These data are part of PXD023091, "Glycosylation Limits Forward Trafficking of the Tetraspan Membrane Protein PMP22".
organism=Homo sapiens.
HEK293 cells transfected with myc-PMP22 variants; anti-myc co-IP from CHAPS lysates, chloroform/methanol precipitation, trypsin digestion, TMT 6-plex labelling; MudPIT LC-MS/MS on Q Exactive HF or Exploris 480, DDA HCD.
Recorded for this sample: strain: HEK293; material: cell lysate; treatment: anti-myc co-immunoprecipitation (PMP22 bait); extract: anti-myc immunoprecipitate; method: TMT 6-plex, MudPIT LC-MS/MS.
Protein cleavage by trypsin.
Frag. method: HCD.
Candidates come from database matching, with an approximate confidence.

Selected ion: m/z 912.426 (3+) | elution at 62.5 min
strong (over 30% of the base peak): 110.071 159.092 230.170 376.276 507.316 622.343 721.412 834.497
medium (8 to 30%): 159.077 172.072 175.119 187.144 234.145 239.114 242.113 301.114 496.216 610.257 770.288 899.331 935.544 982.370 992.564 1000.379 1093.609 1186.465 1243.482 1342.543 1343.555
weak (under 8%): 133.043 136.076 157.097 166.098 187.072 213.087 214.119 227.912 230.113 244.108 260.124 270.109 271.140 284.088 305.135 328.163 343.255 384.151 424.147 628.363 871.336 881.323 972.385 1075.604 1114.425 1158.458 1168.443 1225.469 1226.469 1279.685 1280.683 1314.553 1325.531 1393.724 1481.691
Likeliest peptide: HTQENC[+57.0215]ETWGVNGETGTLVDMK[+229.1629]
Probability correct: 0.99
Mods: carbamidomethylation on C6 and a TMT 6/10/11-plex tag on K22
Share of listed intensity explained: 90%
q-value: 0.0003
Source protein: T-complex protein 1 subunit gamma (CCT3, P49368)
Location: 470-491
Organism: Homo sapiens
Residues whose order the peaks leave open: H1-T2, Q3-E4, G13-E14
Explained peaks: 110.071: immonium H, 133.043: immonium C(cam), 157.097: int(GV), 159.077: int(TG), 159.092: immonium W, 172.072: int(NG), 187.072: int(GE), 214.119: int(VN), 230.113: int(TQ), 230.170: whole tag, 239.114: b2, 242.113: int(TGT-18), 244.108: int(WG), 260.124: int(TGT), 271.140: int(GVN), 301.114: int(NGE), 328.163: int(GVNG), 376.276: y1, 496.216: b4, 507.316: y2, 610.257: b5, 622.343: y3, 721.412: y4, 770.288: b6, 834.497: y5, 871.336: a7, 881.323: b7-18, 899.331: b7, 935.544: y6, 972.385: a8, 982.370: b8-18, 992.564: y7, 1000.379: b8, 1075.604: y8-18, 1093.609: y8, 1158.458: a9, 1168.443: b9-18, 1186.465: b9, 1225.469: b10-18, 1226.469: b10-18 isotope, 1243.482: b10, 1279.685: y10, 1280.683: y10 isotope, 1314.553: a11, 1325.531: b11-17, 1342.543: b11, 1343.555: b11 isotope, 1393.724: y11